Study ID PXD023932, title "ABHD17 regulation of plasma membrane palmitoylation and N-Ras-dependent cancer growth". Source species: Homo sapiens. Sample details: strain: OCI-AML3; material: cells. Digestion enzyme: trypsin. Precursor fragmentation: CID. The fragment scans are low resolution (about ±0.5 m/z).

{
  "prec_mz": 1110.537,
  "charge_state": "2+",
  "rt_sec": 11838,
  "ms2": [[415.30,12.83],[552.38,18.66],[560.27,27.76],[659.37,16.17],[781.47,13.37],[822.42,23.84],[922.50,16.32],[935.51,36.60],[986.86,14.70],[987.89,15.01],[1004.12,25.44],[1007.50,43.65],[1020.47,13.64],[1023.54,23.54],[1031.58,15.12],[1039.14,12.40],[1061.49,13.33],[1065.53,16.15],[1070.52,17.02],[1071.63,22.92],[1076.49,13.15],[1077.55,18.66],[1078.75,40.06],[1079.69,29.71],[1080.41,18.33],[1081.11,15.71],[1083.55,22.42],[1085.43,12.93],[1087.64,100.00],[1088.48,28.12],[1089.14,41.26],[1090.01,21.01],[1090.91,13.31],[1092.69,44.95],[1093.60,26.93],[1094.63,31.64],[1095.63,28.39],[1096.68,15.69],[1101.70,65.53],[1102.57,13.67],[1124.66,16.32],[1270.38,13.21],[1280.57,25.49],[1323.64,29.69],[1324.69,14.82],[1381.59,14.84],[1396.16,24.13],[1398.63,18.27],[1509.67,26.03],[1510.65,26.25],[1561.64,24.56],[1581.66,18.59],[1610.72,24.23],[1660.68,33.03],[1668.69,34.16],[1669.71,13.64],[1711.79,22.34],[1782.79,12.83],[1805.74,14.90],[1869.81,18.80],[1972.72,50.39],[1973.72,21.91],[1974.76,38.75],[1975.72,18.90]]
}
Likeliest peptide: [+229.1629]-NAHSAT[+27.9949]TWSGQYVGGAEAR - more likely than not; [+229.1629]-NAHSATT[+27.9949]WSGQYVGGAEAR - less likely
Localization is not certain.
Measured neutral mass: 2219.059 Da
Ions assigned, taking the likeliest candidate:
ion	m/z
parent-H2O 2+	1101.70
y10	1007.50
b17	1974.76
y16	1668.69
b13	1660.68
y11	1094.63
y6	560.27
y14	1510.65
y12	1280.57
b12	1561.64
y8	822.42
b18 2+	1023.54
b17 iso1	1975.72
b3	552.38
y11-NH3	1077.55
y15	1581.66
b11	1398.63
b7-H2O	922.50
y7	659.37
b17 2+	987.89
y17	1805.74
y13	1381.59
y16 iso1	1669.71
b12 2+	781.47
y11-H2O	1076.49
b2	415.30